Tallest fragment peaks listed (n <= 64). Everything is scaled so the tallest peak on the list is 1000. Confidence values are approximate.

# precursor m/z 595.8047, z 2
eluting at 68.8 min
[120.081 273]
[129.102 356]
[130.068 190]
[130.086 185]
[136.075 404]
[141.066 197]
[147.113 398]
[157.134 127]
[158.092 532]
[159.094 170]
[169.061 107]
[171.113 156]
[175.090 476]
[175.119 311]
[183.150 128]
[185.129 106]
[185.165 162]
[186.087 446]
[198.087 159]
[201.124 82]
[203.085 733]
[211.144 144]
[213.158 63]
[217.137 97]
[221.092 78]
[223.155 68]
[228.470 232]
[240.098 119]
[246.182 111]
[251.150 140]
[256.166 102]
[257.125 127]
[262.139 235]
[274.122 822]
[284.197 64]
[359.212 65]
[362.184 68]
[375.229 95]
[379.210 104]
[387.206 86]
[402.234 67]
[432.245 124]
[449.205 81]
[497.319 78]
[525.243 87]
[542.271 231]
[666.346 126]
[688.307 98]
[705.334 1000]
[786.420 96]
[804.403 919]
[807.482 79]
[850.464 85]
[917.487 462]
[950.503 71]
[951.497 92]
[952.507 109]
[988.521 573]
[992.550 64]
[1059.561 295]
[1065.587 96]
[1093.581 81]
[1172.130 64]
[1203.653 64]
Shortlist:
* MAALVYYGFR [0.99]
Modifications: none; Formula: C57H83N13O13S; Theoretical neutral mass: 1189.5954 Da; Mass error: -0.5 ppm; Matched intensity: 62%; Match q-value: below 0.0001; Source protein: Long-chain fatty acid transport protein 4 (SLC27A4, Q6P1M0); Location: 266-275; Protein's organism: Homo sapiens; Precursor neutral mass: 1189.595 Da; Order not shown by the fragments: G8-F9
Fragment annotation:
| m/z | ion |
|---|---|
| 120.081 | imm. F |
| 136.075 | imm. Y |
| 157.134 | internal AL-CO |
| 158.092 | y1-NH3 |
| 159.094 | y1-NH3+i |
| 175.090 | a2 |
| 175.119 | y1 |
| 185.129 | internal AL |
| 185.165 | internal LV-CO |
| 203.085 | b2 |
| 213.158 | internal LV |
| 221.092 | internal YG |
| 256.166 | internal AAL |
| 274.122 | b3 |
| 284.197 | internal ALV |
| 359.212 | a4 |
| 362.184 | y3-NH3 |
| 379.210 | y3 |
| 387.206 | b4 |
| 525.243 | y4-NH3 |
| 542.271 | y4 |
| 688.307 | y5-NH3 |
| 705.334 | y5 |
| 804.403 | y6 |
| 917.487 | y7 |
| 988.521 | y8 |
| 1059.561 | y9 |

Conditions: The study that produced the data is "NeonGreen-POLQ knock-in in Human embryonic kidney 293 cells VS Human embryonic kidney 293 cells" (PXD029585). Source species: Homo sapiens. The sample: strain: HEK-293T; material: nuclear extract; extract: mNeonGreen-Trap immunoprecipitation. Peptides were generated by digestion with trypsin. These are HCD spectra acquired on Orbitrap Exploris 480.